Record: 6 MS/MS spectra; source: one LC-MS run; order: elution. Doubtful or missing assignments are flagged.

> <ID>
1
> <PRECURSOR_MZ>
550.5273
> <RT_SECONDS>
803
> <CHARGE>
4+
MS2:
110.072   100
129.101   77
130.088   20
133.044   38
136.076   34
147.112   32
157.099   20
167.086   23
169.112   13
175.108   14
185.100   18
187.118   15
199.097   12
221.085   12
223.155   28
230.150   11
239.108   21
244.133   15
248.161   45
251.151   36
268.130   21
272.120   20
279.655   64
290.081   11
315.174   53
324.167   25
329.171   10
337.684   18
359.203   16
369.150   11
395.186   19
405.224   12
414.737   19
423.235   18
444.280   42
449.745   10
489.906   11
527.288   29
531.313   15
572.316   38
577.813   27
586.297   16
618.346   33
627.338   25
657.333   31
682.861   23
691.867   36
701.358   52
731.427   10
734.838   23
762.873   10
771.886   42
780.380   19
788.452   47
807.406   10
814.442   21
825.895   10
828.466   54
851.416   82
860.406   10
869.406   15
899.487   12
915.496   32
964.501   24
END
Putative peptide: HK(+58.01)VYAC(+57.02)EVTHQGLSSPVTK - fair
Interpreted peaks: 147.11: y1, 248.16: y2, 444.28: y4, 531.31: y5, 618.35: y6, 731.43: y7, 788.45: y8, 527.29: y10++, 577.81: y11++, 627.34: y12++, 691.87: y13++, 771.89: y14++, 807.41: y15++, 324.17: b2, 423.24: b3, 586.30: b4, 657.33: b5, 329.17: b5++, 734.84: b12++, 129.10: y1-H2O, 130.09: y1-NH3, 230.15: y2-H2O, 899.49: y9-NH3, 682.86: y13-H2O++, 762.87: y14-H2O++, 405.22: b3-H2O, 825.90: b14-H2O++, 869.41: b15-H2O++, 290.08: int(C(+57.02)E), 110.07: H immonium, 133.04: C(cam) immonium, 136.08: Y immonium

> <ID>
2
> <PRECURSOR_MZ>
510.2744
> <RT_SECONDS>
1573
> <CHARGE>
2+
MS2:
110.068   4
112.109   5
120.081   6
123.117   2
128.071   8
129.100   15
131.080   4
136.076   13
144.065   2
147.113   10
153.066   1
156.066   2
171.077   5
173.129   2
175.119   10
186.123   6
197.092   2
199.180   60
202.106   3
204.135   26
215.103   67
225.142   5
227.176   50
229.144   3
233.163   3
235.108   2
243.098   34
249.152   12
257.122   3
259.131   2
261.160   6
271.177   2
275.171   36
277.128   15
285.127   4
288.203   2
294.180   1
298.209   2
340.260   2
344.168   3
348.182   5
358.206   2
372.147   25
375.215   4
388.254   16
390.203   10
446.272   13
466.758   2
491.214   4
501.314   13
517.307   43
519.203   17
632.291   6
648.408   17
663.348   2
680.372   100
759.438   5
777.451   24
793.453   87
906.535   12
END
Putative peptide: (+26.02)-SEEFLIAGK - good
Theoretical neutral mass: 1018.5335 Da
Mass error: +0.7 ppm
Protein's organism: Homo sapiens
Interpreted peaks: 147.11: y1, 204.14: y2, 275.17: y3, 388.25: y4, 648.41: y6, 777.45: y7, 243.10: b2, 519.20: b4, 632.29: b5, 186.12: y2-H2O, 759.44: y7-H2O, 215.10: a2, 491.21: a4, 390.20: int(EFL), 120.08: F immonium

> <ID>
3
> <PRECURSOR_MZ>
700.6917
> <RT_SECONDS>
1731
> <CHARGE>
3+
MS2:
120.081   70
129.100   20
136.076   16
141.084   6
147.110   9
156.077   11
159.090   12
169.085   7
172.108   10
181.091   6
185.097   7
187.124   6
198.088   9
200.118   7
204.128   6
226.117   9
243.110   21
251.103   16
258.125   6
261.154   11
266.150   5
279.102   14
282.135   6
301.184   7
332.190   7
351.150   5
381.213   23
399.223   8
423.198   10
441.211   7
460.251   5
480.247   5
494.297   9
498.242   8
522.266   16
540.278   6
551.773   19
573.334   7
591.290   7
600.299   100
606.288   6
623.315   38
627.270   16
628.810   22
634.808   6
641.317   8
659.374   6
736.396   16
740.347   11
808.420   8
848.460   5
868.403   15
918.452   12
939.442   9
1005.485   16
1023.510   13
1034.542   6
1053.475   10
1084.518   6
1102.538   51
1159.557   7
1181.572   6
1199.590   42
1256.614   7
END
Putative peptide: (+57.02)-ANPTVTLFPPSSEELQANK - fair
Interpreted peaks: 147.11: y1, 261.15: y2, 332.19: y3, 460.25: y4, 573.33: y5, 918.45: y8, 1005.49: y9, 1102.54: y10, 551.77: y10++, 1199.59: y11, 600.30: y11++, 243.11: b2, 441.21: b4, 540.28: b5, 1084.52: y10-H2O, 1181.57: y11-H2O, 591.29: y11-H2O++, 423.20: b4-H2O, 522.27: b5-H2O, 623.32: b6-H2O, 736.40: b7-H2O, 399.22: int(PTVT), 659.37: int(PTVTLF), 120.08: F immonium

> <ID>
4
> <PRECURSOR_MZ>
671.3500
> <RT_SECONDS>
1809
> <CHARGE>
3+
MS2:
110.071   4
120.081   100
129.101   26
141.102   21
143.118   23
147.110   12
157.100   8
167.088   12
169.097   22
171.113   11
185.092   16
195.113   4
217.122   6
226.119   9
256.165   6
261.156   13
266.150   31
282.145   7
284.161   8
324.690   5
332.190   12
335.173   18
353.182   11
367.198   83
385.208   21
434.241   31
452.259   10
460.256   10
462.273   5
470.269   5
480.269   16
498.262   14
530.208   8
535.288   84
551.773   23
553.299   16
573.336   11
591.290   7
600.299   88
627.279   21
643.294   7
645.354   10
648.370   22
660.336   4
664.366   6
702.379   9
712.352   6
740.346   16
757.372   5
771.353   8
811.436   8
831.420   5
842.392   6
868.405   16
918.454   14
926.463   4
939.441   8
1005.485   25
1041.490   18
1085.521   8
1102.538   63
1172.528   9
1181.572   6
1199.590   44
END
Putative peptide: (+26.02)-AAPSVTLFPPSSEELQANK - good
Theoretical neutral mass: 2011.0262 Da
Mass error: +1.0 ppm
Interpreted peaks: 147.11: y1, 261.16: y2, 332.19: y3, 460.26: y4, 573.34: y5, 702.38: y6, 831.42: y7, 918.45: y8, 1005.49: y9, 1102.54: y10, 551.77: y10++, 1199.59: y11, 600.30: y11++, 169.10: b2, 266.15: b3, 353.18: b4, 553.30: b6, 129.10: y1-H2O, 1085.52: y10-NH3, 1181.57: y11-H2O, 591.29: y11-H2O++, 335.17: b4-H2O, 434.24: b5-H2O, 535.29: b6-H2O, 648.37: b7-H2O, 141.10: a2, 185.09: int(PS), 195.11: int(PP), 282.15: int(PPS), 284.16: int(PSV), 385.21: int(PSVT), 530.21: int(PSSEE), 643.29: int(PSSEEL), 120.08: F immonium

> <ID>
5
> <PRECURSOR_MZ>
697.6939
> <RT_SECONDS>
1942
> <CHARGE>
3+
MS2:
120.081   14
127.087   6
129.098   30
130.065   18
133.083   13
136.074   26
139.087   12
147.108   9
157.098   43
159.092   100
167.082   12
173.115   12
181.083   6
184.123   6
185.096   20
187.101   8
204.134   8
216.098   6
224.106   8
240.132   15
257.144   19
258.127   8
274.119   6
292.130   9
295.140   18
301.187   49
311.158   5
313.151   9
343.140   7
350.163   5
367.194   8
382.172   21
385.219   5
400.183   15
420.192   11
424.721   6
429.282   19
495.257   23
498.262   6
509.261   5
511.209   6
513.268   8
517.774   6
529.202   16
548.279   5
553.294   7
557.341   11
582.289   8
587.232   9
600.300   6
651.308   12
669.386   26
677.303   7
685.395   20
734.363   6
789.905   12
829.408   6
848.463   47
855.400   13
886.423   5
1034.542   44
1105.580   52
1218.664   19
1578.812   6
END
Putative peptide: (+26.02)-ASQSISSWLAWYQQKPGK - good
Theoretical neutral mass: 2090.0585 Da
Mass error: +0.6 ppm
Protein's organism: Homo sapiens
Interpreted peaks: 204.13: y2, 301.19: y3, 429.28: y4, 557.34: y5, 685.40: y6, 848.46: y7, 1034.54: y8, 517.77: y8++, 1105.58: y9, 553.29: y9++, 1218.66: y10, 1578.81: y13, 789.91: y13++, 313.15: b3, 400.18: b4, 513.27: b5, 600.30: b6, 509.26: y8-NH3++, 167.08: b2-H2O, 295.14: b3-H2O, 382.17: b4-H2O, 495.26: b5-H2O, 582.29: b6-H2O, 855.40: b8-H2O, 157.10: a2, 216.10: int(SQ), 274.12: int(SW), 292.13: int(YQ), 385.22: int(QQK), 136.07: Y immonium, 159.09: W immonium

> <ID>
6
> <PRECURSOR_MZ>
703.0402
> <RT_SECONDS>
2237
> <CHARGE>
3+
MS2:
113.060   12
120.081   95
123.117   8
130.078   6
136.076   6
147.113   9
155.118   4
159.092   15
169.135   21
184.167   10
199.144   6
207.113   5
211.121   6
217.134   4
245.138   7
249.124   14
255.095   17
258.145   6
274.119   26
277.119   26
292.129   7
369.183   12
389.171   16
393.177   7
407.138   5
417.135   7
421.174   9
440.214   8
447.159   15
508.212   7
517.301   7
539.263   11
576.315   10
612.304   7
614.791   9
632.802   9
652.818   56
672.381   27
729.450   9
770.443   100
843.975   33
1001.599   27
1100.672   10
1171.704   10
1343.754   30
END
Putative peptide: GSFEFPVGDAVSK(+57.02)VLQIEK - fair
Interpreted peaks: 147.11: y1, 517.30: y4, 729.45: y6, 1001.60: y8, 1100.67: y9, 1171.70: y10, 1343.75: y12, 672.38: y12++, 770.44: y14++, 843.98: y15++, 292.13: b3, 421.17: b4, 258.15: y2-H2O, 274.12: b3-H2O, 393.18: a4, 249.12: int(FE-CO), 277.12: int(FE), 440.21: int(PVGDA), 120.08: F immonium

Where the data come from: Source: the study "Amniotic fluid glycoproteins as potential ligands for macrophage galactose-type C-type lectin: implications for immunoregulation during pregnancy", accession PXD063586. Material from Homo sapiens was analysed. The study tests whether human amniotic fluid glycoproteins bind the macrophage galactose-type C-type lectin (MGL, CLEC10A), a possible immunoregulatory route during pregnancy. Amniotic fluid proteins were isolated by MGL pull-down and by the GalNAc-binding lectins WFL and VVL, and identified by LC-MS/MS. MGL-isolated proteins were also separated by gel into fractions. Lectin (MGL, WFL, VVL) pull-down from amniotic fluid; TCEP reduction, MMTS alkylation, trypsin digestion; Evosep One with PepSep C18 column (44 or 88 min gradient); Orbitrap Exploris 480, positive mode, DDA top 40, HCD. Recorded for this sample: material: amniotic fluid. Proteolysis: trypsin. The data come from Orbitrap Exploris 480.